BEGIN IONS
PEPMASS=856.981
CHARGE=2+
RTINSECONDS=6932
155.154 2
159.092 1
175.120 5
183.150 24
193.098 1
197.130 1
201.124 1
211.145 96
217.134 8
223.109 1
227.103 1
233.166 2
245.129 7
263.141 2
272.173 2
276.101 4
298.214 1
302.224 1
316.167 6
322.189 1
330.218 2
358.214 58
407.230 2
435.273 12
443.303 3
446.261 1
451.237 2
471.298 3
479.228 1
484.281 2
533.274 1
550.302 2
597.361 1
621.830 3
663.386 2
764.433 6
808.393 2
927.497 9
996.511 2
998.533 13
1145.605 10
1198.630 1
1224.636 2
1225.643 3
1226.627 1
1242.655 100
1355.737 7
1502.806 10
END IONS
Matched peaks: 175.120 y1 +R | 322.189 y2 +F | 435.273 y3 +L | 550.302 y4 +D | 663.386 y5 +L | 764.433 y6 +T | 927.497 y7 +Y | 998.533 y8 +A | 1145.605 y9 +F | 1242.655 y10 +P | 621.830 y10^2 | 1355.737 y11 +L | 1502.806 y12 +F | 211.145 b2 +[Delta:H(2)C(2)]-IA | 358.214 b3 +F | 471.298 b4 +L | 533.274 y4-17 | 1224.636 y10-18 | 183.150 a2 | 330.218 a3 | 443.303 a4 | 217.134 int PF-28 | 245.129 int PF | 316.167 int PFA | 479.228 int PFAY
Call: [Delta:H(2)C(2)]-IAFLPFAYTLDLFR
Confidence: 0.85
PTMs: an acetaldehyde adduct on the N-terminus
Theoretical neutral mass: 1711.9338 Da
Share of listed intensity explained: 91%
Bonds covered: 12 of 13
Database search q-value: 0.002
Source protein: Angiotensin-converting enzyme (BmAcer, Q9NDS8)
Position in protein: 449-462
Organism: Bombyx mori
Neutral mass: 1711.947 Da
Order not fixed by the main ion series: I1-A2

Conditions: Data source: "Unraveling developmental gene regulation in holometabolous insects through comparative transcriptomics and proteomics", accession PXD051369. The analysed material came from Bombyx mori. Sample conditions: material: whole animal; time: pupa, day 3 post-pupation; stage: pupa. The sample was digested using trypsin. Note that the data were acquired on Orbitrap Exploris 480 with HCD fragmentation.